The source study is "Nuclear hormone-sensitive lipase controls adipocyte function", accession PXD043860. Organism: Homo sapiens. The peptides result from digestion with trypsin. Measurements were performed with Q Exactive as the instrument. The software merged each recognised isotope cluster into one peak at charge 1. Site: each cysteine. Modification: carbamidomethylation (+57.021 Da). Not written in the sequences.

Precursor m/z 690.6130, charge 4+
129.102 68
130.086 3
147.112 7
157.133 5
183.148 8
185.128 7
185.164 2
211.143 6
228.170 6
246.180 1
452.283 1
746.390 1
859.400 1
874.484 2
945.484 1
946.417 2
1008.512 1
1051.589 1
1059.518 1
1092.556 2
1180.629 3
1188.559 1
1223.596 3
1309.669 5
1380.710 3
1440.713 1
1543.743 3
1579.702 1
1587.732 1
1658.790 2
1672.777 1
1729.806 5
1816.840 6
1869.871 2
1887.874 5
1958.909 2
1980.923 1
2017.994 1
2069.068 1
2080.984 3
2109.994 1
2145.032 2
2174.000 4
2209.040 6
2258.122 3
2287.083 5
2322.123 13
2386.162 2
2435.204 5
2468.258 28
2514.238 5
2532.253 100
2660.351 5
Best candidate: VKPLLQVSRQEEEMM(ox)AKEEELVK
How sure: 85%
Runners-up: VKPLLQVSRQEEEM(ox)MAKEEELVK, probability 15%
The doubt is over which residue is modified.
Modified residues: oxidation on M15
Precursor mass error: -0.6 ppm
Cleavages seen: 12 of 22
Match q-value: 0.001
Source protein: Myosin-9 (MYH9, P35579)
Taxon: Homo sapiens
Order not fixed by the main ion series: V7-E13, M15-A16, E18-L21
Fragment assignments for the first candidate:
  129.102 y1-H2O
  130.086 y1-NH3
  147.112 y1
  211.143 b2-NH3
  228.170 b2
  246.180 y2
  452.283 PLLQ internal
  746.390 y6
  874.484 y7
  1092.556 y9
  1223.596 y10
  2080.984 y17
  2145.032 y18-CH4SO
  2209.040 y18
  2258.122 y19-CH4SO
  2322.123 y19
  2435.204 y20
  2468.258 y21-CH4SO
  2514.238 b21
  2532.253 y21
  2660.351 y22